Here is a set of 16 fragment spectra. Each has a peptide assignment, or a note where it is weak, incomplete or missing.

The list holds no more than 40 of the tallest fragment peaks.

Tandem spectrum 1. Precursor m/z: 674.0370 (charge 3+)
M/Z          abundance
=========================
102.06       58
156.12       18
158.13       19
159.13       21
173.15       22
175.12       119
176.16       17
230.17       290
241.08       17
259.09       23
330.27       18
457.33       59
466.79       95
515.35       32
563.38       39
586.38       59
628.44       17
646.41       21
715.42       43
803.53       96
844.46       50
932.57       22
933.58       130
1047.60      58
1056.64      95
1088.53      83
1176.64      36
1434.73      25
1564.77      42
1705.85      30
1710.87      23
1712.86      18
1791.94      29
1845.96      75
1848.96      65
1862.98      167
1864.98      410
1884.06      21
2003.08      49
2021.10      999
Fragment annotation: y1 +R (175.12), y5 (803.53), y6 +E (932.57), y6++ (466.79), y7 +D (1047.60), y8 +E (1176.64), y10 +EE (1434.73), b2 +K[TMT6plex]V (457.33), b3 +E (586.38), b4 +E (715.42), b5 +E (844.46), b7 +ED (1088.53), y2-NH3 (515.35), y3-NH3 (628.44), a1 (330.27), imm(E) (102.06), cleaved tag (230.17)
Suggested sequence: K[TMT6plex]VEEEEDESALK[TMT6plex]R 0.70 / [TMT6plex]-KVEEEEDESALK[TMT6plex]R 0.25
From protein: DNA replication licensing factor MCM6 (MCM6, Q14566)

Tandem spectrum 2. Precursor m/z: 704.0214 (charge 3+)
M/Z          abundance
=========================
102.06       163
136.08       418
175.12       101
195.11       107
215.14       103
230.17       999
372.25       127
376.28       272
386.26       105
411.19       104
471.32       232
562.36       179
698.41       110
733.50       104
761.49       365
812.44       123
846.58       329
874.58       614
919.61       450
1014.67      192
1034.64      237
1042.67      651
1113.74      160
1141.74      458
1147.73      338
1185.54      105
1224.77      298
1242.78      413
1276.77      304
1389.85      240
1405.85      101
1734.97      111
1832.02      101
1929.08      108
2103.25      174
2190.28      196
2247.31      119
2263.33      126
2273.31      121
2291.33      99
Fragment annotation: y1 +R (175.12), y11 (1185.54), b2 +[TMT6plex]-AA (372.25), b3 +V (471.32), b6 +PDE (812.44), imm(E) (102.06), cleaved tag (230.17)
Suggested sequence: [TMT6plex]-AAVPDEIPPLEGDEDASR 0.70 / something unlisted 0.30

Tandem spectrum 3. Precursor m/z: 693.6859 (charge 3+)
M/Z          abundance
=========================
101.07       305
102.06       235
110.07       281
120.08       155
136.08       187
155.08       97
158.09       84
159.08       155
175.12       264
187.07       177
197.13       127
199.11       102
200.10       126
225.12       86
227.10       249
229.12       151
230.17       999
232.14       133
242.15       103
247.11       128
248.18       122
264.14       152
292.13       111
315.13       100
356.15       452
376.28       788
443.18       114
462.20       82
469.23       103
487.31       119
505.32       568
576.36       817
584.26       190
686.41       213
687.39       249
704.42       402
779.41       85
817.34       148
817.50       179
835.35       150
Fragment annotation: y1 +K[TMT6plex] (376.28), y2 +E (505.32), y3 +A (576.36), y4 +Q (704.42), y5 +L (817.50), b2 +QY (292.13), b7 (835.35), y2-H2O (487.31), y4-H2O (686.41), b4-H2O (462.20), b7-H2O (817.34), a1 (101.07), a2 (264.14), int(DA-CO) (159.08), int(DA) (187.07), int(PE-CO) (199.11), int(AQ) (200.10), int(PE) (227.10), int(ID) (229.12), int(QL) (242.15), int(DAQ) (315.13), int(PEE) (356.15), int(PEEI) (469.23), int(PEEID) (584.26), imm(E) (102.06), imm(Y) (136.08), cleaved tag (230.17)
Suggested sequence: QYTSPEEIDAQLQAEK[TMT6plex] 0.99
Mass error: -0.6 ppm; Intensity explained: 79%; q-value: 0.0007; From protein: 28 kDa heat- and acid-stable phosphoprotein (PDAP1, Q13442)

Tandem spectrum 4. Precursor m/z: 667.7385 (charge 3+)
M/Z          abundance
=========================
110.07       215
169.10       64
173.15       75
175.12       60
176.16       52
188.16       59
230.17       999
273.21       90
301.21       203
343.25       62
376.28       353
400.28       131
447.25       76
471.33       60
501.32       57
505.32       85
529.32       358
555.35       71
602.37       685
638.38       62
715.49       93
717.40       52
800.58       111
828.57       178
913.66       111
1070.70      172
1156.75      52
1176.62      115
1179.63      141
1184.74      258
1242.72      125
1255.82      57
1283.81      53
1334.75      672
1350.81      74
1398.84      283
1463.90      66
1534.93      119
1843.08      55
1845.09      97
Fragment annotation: y1 +K[TMT6plex] (376.28), y2 +E (505.32), y3 +P (602.37), y4 +D (717.40), b1 +[TMT6plex]-A (301.21), b3 +GK[TMT6plex] (715.49), b4 +L (828.57), b5++ +I (471.33), b6 +E (1070.70), b7 +N (1184.74), b8 +V (1283.81), b9 +D (1398.84), a1 (273.21), a4 (800.58), a7 (1156.75), a8 (1255.82), cleaved tag (230.17)
Suggested sequence: [TMT6plex]-AGK[TMT6plex]LIENVDPEK[TMT6plex] as its M+1 isotope 0.99
Intensity explained: 56%; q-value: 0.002; From protein: Gamma-soluble NSF attachment protein (NAPG, Q99747)

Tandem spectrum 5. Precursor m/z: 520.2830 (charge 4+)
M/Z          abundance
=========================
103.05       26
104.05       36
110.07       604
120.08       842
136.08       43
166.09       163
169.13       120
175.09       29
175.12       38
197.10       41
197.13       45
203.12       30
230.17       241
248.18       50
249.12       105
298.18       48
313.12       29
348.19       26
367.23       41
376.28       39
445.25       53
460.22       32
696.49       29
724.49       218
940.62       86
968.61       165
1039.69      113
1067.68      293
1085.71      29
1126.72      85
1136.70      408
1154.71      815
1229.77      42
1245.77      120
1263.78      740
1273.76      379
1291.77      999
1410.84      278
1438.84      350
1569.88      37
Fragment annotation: y1 +F (166.09), y2 +M[Oxidation] (313.12), b1 +[TMT6plex]-H (367.23), b2 +K[TMT6plex] (724.49), b4 +PF (968.61), b5 +V (1067.68), b6 +S (1154.71), b7 +H (1291.77), b8 +F (1438.84), b9 +M (1569.88), y2-CH4SO (249.12), y3-CH4SO (348.19), y4-CH4SO (445.25), b6-H2O (1136.70), b7-H2O (1273.76), a2 (696.49), a4 (940.62), a5 (1039.69), a6 (1126.72), a7 (1263.78), a8 (1410.84), int(PV-CO) (169.13), int(PV) (197.13), imm(M) (104.05), imm(H) (110.07), imm(F) (120.08), cleaved tag (230.17)
Suggested sequence: [TMT6plex]-HK[TMT6plex]PFVSHFMPVM[Oxidation]F 0.98
Mass error: -0.9 ppm; Intensity explained: 93%; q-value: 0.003; From protein: Elongation factor Tu, mitochondrial (TUFM, P49411)

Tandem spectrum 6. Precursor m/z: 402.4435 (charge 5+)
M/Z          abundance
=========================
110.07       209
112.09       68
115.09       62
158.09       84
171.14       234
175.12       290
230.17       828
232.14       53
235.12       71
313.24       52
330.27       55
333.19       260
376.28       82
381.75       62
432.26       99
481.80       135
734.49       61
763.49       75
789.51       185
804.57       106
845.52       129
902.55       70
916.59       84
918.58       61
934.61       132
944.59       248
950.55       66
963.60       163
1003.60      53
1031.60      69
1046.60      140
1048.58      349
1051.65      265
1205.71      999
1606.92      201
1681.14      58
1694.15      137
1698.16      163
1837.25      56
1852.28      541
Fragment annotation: y1 +R (175.12), y2 +G (232.14), y3 +T (333.19), y4 +V (432.26), y5 +K[TMT6plex] (789.51), y7 +PC[Carbamidomethyl] (1046.60), b5++ (381.75), b7++ +TV (481.80), y1-NH3 (158.09), b6-H2O (845.52), b7-H2O (944.59), imm(H) (110.07), imm(R-NH3) (112.09), cleaved tag (230.17)
Suggested sequence: IGK[TMT6plex]PHTVPC[Carbamidomethyl]K[TMT6plex]VTGR 0.99
Mass error: -0.3 ppm; Intensity explained: 40%; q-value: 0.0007; From protein: Small ribosomal subunit protein uS5 (RPS2, P15880)

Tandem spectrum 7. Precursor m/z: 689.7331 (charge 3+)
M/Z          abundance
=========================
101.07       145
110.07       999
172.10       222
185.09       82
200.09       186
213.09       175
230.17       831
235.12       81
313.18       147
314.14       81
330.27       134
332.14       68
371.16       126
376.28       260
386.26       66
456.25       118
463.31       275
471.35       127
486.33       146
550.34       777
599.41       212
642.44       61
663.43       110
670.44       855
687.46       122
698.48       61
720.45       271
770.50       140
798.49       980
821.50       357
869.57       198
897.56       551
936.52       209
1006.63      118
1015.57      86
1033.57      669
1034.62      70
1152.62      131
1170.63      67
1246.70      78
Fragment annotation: y1 +K[TMT6plex] (376.28), y2 +S (463.31), y3 +S (550.34), y4 +I (663.43), y5 +G (720.45), y6 +T (821.50), y7 +D (936.52), y8 +P (1033.57), y9 +H (1170.63), b3 +[TMT6plex]-VLK[Succinyl] (670.44), b4 +Q (798.49), b5 +V (897.56), b6 +H (1034.62), b8 +PD (1246.70), y8-H2O (1015.57), y9-H2O (1152.62), a3 (642.44), a4 (770.50), a5 (869.57), a6 (1006.63), int(PD-CO) (185.09), int(PD) (213.09), int(HP) (235.12), int(PDT) (314.14), int(PDTG) (371.16), int(K[Succinyl]QV) (456.25), imm(Q) (101.07), imm(H) (110.07), cleaved tag (230.17)
Suggested sequence: [TMT6plex]-VLK[Succinyl]QVHPDTGISSK[TMT6plex] 0.90
Mass error: -0.1 ppm; Intensity explained: 86%; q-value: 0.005

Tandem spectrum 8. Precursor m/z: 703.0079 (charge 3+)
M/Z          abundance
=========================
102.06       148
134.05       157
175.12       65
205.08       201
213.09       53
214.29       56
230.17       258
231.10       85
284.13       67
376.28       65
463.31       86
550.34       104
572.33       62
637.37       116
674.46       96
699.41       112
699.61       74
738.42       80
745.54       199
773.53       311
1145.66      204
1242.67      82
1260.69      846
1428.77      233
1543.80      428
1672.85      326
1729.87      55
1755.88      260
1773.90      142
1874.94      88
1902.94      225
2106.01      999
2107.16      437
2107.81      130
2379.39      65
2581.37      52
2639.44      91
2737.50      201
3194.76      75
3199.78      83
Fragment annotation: y1 +D (134.05), y2 +A (205.08), b2 +[TMT6plex]-NK[Succinyl] (572.33), b5 +ESK[TMT6plex] (1145.66), b6 +D (1260.69), b8 +PA (1428.77), b9 +D (1543.80), b10 +E (1672.85), b11 +T (1773.90), b12 +E (1902.94), b6-H2O (1242.67), b11-H2O (1755.88), a12 (1874.94), int(DP) (213.09), int(ET) (231.10), int(DPA) (284.13), imm(E) (102.06), cleaved tag (230.17)
Suggested sequence: [TMT6plex]-NK[Succinyl]ESK[TMT6plex]DPADETEAD 0.90
Mass error: +0.6 ppm; Intensity explained: 52%; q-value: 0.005; From protein: Stathmin (STMN1, P16949)

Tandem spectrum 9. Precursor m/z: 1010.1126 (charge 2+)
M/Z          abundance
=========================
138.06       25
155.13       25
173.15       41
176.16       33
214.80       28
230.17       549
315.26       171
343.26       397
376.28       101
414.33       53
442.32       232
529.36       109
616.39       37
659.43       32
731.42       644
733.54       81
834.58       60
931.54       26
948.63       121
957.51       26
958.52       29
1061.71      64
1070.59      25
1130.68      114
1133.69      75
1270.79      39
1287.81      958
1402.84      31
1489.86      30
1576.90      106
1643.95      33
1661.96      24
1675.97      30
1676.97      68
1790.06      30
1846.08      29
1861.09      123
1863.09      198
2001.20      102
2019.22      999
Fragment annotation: y1 +K[TMT6plex] (376.28), y2 +K[TMT6plex] (733.54), y3 +T (834.58), y4 +N (948.63), y5 +I (1061.71), y7 +PE (1287.81), y8 +D (1402.84), y9 +S (1489.86), y10 +S (1576.90), y11 +V (1675.97), b1 +[TMT6plex]-L (343.26), b2 +V (442.32), b3 +S (529.36), b4 +S (616.39), b5 +D (731.42), b7 +PE (957.51), b8 +I (1070.59), y7-NH3 (1270.79), a1 (315.26), a2 (414.33), cleaved tag (230.17), b7 13C (958.52), y11 13C (1676.97)
Suggested sequence: [TMT6plex]-LVSSDPEINTK[TMT6plex]K[TMT6plex] as its M+1 isotope 0.99
Intensity explained: 67%; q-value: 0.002; From protein: Nuclear migration protein nudC (NUDC, Q9Y266)

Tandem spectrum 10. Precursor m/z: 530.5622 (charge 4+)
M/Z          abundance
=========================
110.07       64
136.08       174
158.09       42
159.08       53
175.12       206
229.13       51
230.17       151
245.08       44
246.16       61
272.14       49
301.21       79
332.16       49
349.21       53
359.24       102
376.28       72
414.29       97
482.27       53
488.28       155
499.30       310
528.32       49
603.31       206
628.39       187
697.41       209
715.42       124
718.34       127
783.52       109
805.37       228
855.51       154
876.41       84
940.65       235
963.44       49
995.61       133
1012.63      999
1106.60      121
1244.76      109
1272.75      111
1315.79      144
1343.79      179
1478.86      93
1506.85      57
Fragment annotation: y1 +R (175.12), y4 +PLN (499.30), y9 (1106.60), b5 (1012.63), b7 +PY (1272.75), b8 +A (1343.79), b9 +Y (1506.85), y1-NH3 (158.09), y2-NH3 (272.14), y4-NH3 (482.27), b3-NH3 (783.52), b5-NH3 (995.61), a7 (1244.76), a8 (1315.79), a9 (1478.86), int(PYA) (332.16), imm(Y) (136.08), cleaved tag (230.17)
Suggested sequence: [TMT6plex]-K[TMT6plex]GRPDPYAYIPLNR as its M+1 isotope 0.90
Intensity explained: 55%; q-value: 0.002; From protein: RRP12-like protein (RRP12, Q5JTH9)

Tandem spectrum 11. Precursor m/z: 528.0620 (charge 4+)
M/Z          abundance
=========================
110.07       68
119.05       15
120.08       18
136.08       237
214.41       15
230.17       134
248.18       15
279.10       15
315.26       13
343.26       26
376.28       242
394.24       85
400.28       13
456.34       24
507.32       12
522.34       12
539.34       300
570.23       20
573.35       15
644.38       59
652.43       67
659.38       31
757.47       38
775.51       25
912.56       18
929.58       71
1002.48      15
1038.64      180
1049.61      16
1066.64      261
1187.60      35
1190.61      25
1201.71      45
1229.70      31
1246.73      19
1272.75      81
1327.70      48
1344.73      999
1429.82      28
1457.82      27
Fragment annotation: y1 +K[TMT6plex] (376.28), y2 +Y (539.34), y3 +L (652.43), b1 +[TMT6plex]-L (343.26), b2 +L (456.34), b4 +YR (775.51), b6 +PG (929.58), b7 +H (1066.64), b8 +Y (1229.70), b9 +D (1344.73), b10 +I (1457.82), b6-NH3 (912.56), b7-NH3 (1049.61), b9-NH3 (1327.70), a1 (315.26), a7 (1038.64), a8 (1201.71), a10 (1429.82), int(YD) (279.10), int(PGHYD) (570.23), imm(H) (110.07), imm(Y) (136.08), cleaved tag (230.17)
Suggested sequence: [TMT6plex]-LLYRPGHYDILYK[TMT6plex] 0.99
Mass error: +0.0 ppm; Intensity explained: 85%; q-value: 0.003; From protein: Ubiquitin thioesterase OTUB1 (OTUB1, Q96FW1)

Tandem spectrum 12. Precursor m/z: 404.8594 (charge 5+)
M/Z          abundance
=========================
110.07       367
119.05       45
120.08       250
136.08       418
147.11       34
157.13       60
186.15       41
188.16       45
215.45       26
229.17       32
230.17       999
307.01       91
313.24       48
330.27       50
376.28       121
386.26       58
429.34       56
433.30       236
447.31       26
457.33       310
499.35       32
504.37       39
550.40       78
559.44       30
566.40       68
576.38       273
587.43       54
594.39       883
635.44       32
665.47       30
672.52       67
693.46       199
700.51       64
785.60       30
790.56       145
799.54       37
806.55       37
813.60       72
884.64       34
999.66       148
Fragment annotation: y1 +K[TMT6plex] (376.28), y2 +G (433.30), y3 +K[TMT6plex] (790.56), b2 +K[TMT6plex]V (457.33), b3 +H (594.39), b4 +V (693.46), b5 +I (806.55), b3-H2O (576.38), a1 (330.27), a2 (429.34), a3 (566.40), a4 (665.47), imm(H) (110.07), imm(F) (120.08), imm(Y) (136.08), cleaved tag (230.17)
Suggested sequence: K[TMT6plex]VHVIFNYK[TMT6plex]GK[TMT6plex] 0.80 / [TMT6plex]-KVHVIFNYK[TMT6plex]GK[TMT6plex] 0.15
From protein: Calreticulin (CALR, P27797)

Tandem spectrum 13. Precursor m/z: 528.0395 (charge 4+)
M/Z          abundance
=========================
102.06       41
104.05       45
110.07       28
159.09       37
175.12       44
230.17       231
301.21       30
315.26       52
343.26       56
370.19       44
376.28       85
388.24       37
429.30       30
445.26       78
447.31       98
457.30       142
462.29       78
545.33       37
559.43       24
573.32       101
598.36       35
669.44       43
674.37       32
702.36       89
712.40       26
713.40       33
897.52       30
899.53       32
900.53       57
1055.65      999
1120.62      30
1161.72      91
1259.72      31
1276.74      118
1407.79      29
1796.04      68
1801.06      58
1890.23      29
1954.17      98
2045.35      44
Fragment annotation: y1 +K[TMT6plex] (376.28), y2 +A (447.31), y6 (1161.72), y7 +N[Deamidated] (1276.74), y8 +M (1407.79), b1 +[TMT6plex]-A (301.21), b2 +S (388.24), b3 +G (445.26), b4 +Q (573.32), b5 +E (702.36), y2-H2O (429.30), y7-NH3 (1259.72), a4 (545.33), a5 (674.37), imm(E) (102.06), imm(M) (104.05), imm(W) (159.09), cleaved tag (230.17)
Suggested sequence: [TMT6plex]-ASGQEMN[Deamidated]GK[TMT6plex]NWAK[TMT6plex] 0.90
Mass error: -0.2 ppm; Intensity explained: 38%; From protein: Tubulin polymerization-promoting protein family member 3 (TPPP3, Q9BW30)

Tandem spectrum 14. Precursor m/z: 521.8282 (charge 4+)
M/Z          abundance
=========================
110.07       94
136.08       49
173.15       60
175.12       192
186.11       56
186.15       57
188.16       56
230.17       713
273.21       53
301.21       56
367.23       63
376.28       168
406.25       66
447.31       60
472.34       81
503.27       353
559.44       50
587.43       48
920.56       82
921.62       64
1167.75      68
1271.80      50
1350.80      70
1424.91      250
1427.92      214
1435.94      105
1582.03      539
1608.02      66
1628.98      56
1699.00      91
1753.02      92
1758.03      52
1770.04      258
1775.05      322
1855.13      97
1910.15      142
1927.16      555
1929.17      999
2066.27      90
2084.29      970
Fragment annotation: y1 +K[TMT6plex] (376.28), y4 +TSK[TMT6plex] (921.62), y6 +FV (1167.75), y8 +GK[TMT6plex] (1582.03), b1 +[TMT6plex]-A (301.21), b3 +SN[Deamidated] (503.27), a1 (273.21), parent (2084.29), cleaved tag (230.17)
Suggested sequence: [TMT6plex]-ASN[Deamidated]GK[TMT6plex]FVTSK[TMT6plex]K[TMT6plex] 0.95
Mass error: +1.2 ppm; Intensity explained: 40%; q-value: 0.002; From protein: Fascin (FSCN1, Q16658)

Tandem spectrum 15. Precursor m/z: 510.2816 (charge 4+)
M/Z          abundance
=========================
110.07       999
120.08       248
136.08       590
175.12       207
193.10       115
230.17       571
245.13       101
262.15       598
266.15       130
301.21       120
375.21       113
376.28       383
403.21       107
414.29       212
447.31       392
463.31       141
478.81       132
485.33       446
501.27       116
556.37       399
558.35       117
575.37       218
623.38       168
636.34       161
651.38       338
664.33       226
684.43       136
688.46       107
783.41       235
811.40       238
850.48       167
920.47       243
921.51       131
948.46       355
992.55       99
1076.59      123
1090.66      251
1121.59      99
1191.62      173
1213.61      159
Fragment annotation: y1 +R (175.12), y2 +S (262.15), y7 (1076.59), y8 +D (1191.62), b1 +[TMT6plex]-A (301.21), b2 +L (414.29), b3 +A (485.33), b4 +A (556.37), b6 +AG (684.43), y2-NH3 (245.13), imm(Y) (136.08), cleaved tag (230.17)
Suggested sequence: [TMT6plex]-ALAAAGYDVEK[TMT6plex]NN[Deamidated]SR 0.95
Mass error: +3.7 ppm; Intensity explained: 37%; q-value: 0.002

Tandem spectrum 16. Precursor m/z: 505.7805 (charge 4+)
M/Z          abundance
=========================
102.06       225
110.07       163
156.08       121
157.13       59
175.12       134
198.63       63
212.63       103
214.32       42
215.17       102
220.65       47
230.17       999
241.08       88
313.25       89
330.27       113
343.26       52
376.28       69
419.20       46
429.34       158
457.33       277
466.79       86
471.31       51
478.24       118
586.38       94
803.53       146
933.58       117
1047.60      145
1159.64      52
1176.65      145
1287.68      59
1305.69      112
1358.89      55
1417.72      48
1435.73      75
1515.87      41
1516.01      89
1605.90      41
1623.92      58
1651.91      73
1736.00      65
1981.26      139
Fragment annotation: y1 +R (175.12), y5 (803.53), y6++ +E (466.79), y7 +D (1047.60), y8 +E (1176.65), y9 +E (1305.69), b2 +K[TMT6plex]V (457.33), b3 +E (586.38), y9-H2O (1287.68), a1 (330.27), a2 (429.34), imm(E) (102.06), cleaved tag (230.17)
Suggested sequence: K[TMT6plex]VEEEEDESALK[TMT6plex]R 0.65 / [TMT6plex]-KVEEEEDESALK[TMT6plex]R 0.35
From protein: DNA replication licensing factor MCM6 (MCM6, Q14566)

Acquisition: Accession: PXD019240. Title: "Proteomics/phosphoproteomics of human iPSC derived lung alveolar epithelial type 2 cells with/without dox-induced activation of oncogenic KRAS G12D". Sample organism: Homo sapiens. Human iPSC-derived alveolar epithelial type 2 cells (iAEC2s) engineered with a doxycycline-inducible oncogenic KRAS G12D cassette were used to model the earliest events of lung adenocarcinoma initiation. Dox-exposed and vehicle-exposed cells were compared by TMT-labelled deep proteomics and phosphoproteomics; all eight samples were pooled in one TMT set, so every run holds both conditions. The protease used was trypsin. The instrument was Q Exactive HF-X. The peak lists were processed by MaxQuant, which moves fragments of known charge to their 1+ m/z.